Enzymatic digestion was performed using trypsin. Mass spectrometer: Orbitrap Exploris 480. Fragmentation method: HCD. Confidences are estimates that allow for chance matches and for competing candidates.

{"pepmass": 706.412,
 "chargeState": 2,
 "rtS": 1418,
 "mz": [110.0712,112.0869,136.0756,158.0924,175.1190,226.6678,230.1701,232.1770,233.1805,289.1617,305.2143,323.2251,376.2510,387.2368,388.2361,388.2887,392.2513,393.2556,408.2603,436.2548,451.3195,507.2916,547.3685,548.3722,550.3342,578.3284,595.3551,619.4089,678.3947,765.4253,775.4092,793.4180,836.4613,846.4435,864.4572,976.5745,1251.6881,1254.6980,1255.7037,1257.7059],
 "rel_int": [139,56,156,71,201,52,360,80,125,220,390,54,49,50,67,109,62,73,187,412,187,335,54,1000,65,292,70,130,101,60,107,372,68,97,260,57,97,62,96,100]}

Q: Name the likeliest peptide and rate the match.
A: (+304.21)-MAAQSAPK(+304.21) (99%)

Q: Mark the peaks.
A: y1 at 451.3195; y2 at 548.3722; y3 at 619.4089; y7 at 976.5745; b1 at 436.2548; b2 at 507.2916; b3 at 578.3284; b5 at 793.4180; b6 at 864.4572; b5-H2O at 775.4092; b6-H2O at 846.4435; a1 at 408.2603; a3 at 550.3342; a5 at 765.4253; a6 at 836.4613; cleaved tag at 305.2143

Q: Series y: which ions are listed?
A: y1, y2, y3 and y7.

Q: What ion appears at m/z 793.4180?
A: m/z 793.4180 is due to b5, that is, the first 5 residues (MAAQS), charge 1+.

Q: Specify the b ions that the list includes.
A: b1, b2, b3, b5 and b6.

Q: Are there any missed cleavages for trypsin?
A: Zero missed sites.